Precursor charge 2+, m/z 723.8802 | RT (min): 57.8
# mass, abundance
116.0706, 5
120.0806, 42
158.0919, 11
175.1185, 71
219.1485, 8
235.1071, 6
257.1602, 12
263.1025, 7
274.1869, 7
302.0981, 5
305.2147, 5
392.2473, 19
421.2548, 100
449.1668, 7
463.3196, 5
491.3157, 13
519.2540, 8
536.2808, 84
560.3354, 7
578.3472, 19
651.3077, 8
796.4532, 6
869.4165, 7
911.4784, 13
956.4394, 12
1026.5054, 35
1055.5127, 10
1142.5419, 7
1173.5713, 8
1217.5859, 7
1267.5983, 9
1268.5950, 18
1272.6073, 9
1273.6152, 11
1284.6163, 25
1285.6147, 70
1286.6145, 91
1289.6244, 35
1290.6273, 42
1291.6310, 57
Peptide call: [TMTpro]-SVSFADDFVR
Certainty: 99%
Could also be: none found
Mods: a TMTpro tag on the N-terminus
Formula: C59[13C]7H100N14[15N]2O20
Theoretical neutral mass: 1445.7475 Da
Precursor error: -1.2 ppm
Explained intensity: 57%
Backbone bonds with an ion: 8 of 9
Source protein: Serpin H1 (SERPINH1, P50454)
Protein positions: 139-148
Measured neutral mass: 1445.746 Da
Peptide ends: one end was not made by the enzyme
Residues whose order the peaks leave open: F4-A5
What each peak is:
120.0806  Imm-F
158.0919  y1-17
175.1185  y1
235.1071  internal SF
257.1602  y2-17
263.1025  internal DF
274.1869  y2
302.0981  internal ADD
305.2147  intact tag
392.2473  b1
421.2548  y3
449.1668  internal FADD
463.3196  a2
491.3157  b2
519.2540  y4-17
536.2808  y4
560.3354  b3-18
578.3472  b3
651.3077  y5
796.4532  b5
869.4165  y7
911.4784  b6
956.4394  y8
1026.5054  b7
1055.5127  y9
1173.5713  b8

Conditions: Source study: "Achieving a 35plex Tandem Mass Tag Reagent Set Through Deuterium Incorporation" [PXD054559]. Biological source: Homo sapiens. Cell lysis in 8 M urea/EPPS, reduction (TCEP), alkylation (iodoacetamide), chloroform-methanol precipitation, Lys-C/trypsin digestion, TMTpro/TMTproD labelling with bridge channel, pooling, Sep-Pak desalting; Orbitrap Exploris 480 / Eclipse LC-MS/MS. Experimental condition: material: cells. Proteolysis: trypsin. The fragmentation method was HCD.